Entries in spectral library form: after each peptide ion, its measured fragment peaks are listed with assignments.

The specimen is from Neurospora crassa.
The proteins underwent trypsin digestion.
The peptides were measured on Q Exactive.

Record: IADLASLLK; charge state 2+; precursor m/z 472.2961
101.072;23.1
110.072;17.5
120.081;33.4
129.103;46.4 y1-18
130.087;20.8 y1-17
136.076;19.2
145.097;84.0
147.113;38.3 y1
157.134;100.0 a2
158.117;11.4
173.093;22.3
173.129;26.8 internal-SL-28
175.119;12.2
175.144;21.0
184.074;17.1
185.129;68.6 b2
186.088;13.1
201.124;34.7 internal-SL
229.119;21.6 internal-DL
242.187;12.5 y2-18
254.150;29.9
256.164;11.6
260.198;34.8 y2
272.159;21.0 a3
288.228;21.4
299.172;11.2
300.156;60.0 b3
369.178;51.1
370.213;17.1
373.282;17.3 y3
387.190;28.7 internal-DLAS
440.212;14.6
454.267;10.6
460.313;30.2 y4
482.262;38.8
531.352;29.2 y5
553.299;16.7 b6-18
644.433;24.6 y6
759.461;49.8 y7
830.499;53.3 y8
Match probability: 99%